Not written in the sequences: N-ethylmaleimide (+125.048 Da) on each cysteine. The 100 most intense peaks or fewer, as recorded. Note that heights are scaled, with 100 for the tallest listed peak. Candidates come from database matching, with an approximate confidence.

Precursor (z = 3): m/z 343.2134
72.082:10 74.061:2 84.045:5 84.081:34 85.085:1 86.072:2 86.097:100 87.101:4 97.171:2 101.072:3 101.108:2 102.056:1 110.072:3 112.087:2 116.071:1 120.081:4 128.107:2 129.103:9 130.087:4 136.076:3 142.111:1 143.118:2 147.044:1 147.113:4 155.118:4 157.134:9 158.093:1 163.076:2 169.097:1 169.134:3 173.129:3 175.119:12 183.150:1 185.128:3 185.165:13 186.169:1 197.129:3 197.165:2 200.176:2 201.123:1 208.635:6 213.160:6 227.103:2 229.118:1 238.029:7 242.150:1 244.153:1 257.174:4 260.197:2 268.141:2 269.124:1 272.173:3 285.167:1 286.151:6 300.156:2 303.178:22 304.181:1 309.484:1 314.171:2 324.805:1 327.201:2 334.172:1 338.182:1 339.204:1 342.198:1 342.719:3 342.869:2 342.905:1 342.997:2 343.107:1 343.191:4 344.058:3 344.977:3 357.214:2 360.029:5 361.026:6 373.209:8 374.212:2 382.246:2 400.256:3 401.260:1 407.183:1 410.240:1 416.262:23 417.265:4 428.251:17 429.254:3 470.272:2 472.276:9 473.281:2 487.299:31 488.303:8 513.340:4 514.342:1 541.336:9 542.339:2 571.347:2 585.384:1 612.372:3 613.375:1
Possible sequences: {"KVEAIALQR": 0.99}
Molecular formula: C45H82N14O13 | Calculated mass: 1026.6186 Da | Backbone bonds with an ion: 6 of 8 | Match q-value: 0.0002 | Protein: Probable DNA mismatch repair protein Msh6 (Msh6, Q9VUM0) | Location: 1146-1154 | Organism: Drosophila melanogaster | Order not fixed by the main ion series: K1-E3
Fragment annotation: imm. V = 72.08 | imm. E-18 = 84.05 | imm. K-17 = 84.08 | imm. K-17 M+1 = 85.09 | imm. L/I = 86.10 | imm. L/I M+1 = 87.10 | imm. Q = 101.07 | a1 = 101.11 | imm. E = 102.06 | imm. R-17 = 112.09 | internal AI-28 = 157.13 | y1-17 = 158.09 | y1 = 175.12 | internal AI = 185.13 | a2 = 200.18 | internal VE-28 = 201.12 | y3(2+) = 208.64 | internal VE = 229.12 | internal LQ = 242.15 | y4(2+) = 244.15 | y2-18 = 285.17 | y2-17 = 286.15 | internal VEA = 300.16 | y2 = 303.18 | y2 M+1 = 304.18 | internal EAI = 314.17 | b3-18 = 339.20 | b3 = 357.21 | a4 = 400.26 | a4 M+1 = 401.26 | b4-18 = 410.24 | y3 = 416.26 | y3 M+1 = 417.27 | b4 = 428.25 | b4 M+1 = 429.25 | y4-17 = 470.27 | y4 = 487.30 | y4 M+1 = 488.30 | a5 = 513.34 | a5 M+1 = 514.34 | b5 = 541.34 | b5 M+1 = 542.34 | b6 = 612.37 | b6 M+1 = 613.38

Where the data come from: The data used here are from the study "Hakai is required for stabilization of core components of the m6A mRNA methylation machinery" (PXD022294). The specimen is from Drosophila melanogaster. Conditions of this sample: strain: S2R+; material: cells; genotype: control knockdown (lacZ dsRNA). The peptides come from proteins digested with trypsin. MS/MS on Q Exactive Plus, fragmentation by HCD.